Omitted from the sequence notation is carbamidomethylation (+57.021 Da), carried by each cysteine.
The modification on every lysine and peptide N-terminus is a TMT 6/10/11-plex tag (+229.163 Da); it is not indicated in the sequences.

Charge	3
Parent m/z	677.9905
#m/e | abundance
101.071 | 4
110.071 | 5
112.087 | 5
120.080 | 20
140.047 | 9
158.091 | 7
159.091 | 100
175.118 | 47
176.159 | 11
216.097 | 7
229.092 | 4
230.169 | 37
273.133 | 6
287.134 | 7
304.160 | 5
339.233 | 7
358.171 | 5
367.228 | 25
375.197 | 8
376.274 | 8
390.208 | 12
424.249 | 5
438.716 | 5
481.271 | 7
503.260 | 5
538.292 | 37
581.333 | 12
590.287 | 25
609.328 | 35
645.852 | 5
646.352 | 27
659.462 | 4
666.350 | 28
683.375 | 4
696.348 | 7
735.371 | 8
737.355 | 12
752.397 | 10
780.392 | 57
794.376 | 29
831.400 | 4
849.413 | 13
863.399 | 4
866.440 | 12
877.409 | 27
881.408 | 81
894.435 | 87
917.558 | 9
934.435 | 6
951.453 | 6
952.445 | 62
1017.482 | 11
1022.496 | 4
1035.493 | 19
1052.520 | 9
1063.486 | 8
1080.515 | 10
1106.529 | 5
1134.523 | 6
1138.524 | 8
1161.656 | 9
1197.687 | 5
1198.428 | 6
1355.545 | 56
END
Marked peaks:
m/z 175.118: y1 +R
m/z 304.160: y2 +E
m/z 375.197: y3 +A
m/z 503.260: y4 +Q
m/z 590.287: y5 +S
m/z 737.355: y6 +F
m/z 794.376: y7 +G
m/z 881.408: y8 +S
m/z 952.445: y9 +A
m/z 1138.524: y10 +W
m/z 367.228: b1 +H
m/z 424.249: b2 +G
m/z 481.271: b3 +G
m/z 538.292: b4 +G
m/z 609.328: b5 +A
m/z 666.350: b6 +G
m/z 780.392: b7 +N
m/z 894.435: b8 +N
m/z 1080.515: b9 +W
m/z 158.091: y1-NH3
m/z 287.134: y2-NH3
m/z 358.171: y3-NH3
m/z 863.399: y8-H2O
m/z 934.435: y9-H2O
m/z 877.409: b8-NH3
m/z 438.716: b8-H2O 2+
m/z 1063.486: b9-NH3
m/z 1134.523: b10-NH3
m/z 339.233: a1
m/z 581.333: a5
m/z 752.397: a7
m/z 866.440: a8
m/z 1052.520: a9
m/z 216.097: SQ internal
m/z 229.092: NN internal
m/z 101.071: immonium Q
m/z 110.071: immonium H
m/z 112.087: immonium R-NH3
m/z 120.080: immonium F
m/z 159.091: immonium W
m/z 230.169: cleaved tag
Peptide call: HGGGAGNNWASGFSQAER (very strong)
Elemental formula: C83[13C]4H127N28[15N]O28; Calculated mass: 2030.9510 Da; Matched intensity: 78%; Backbone bonds with an ion: 17 of 17; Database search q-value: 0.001; Protein: Tubulin gamma chain (NEMVEDRAFT_v1g173802, A7SSE3); Taxon: Nematostella vectensis; Neutral mass: 2030.950 Da

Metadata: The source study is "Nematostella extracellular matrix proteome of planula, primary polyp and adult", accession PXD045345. The sample material stems from Nematostella vectensis. Experimental condition: material: decellularized mesoglea (extracellular matrix). Proteolysis was carried out with trypsin. Run on Q Exactive.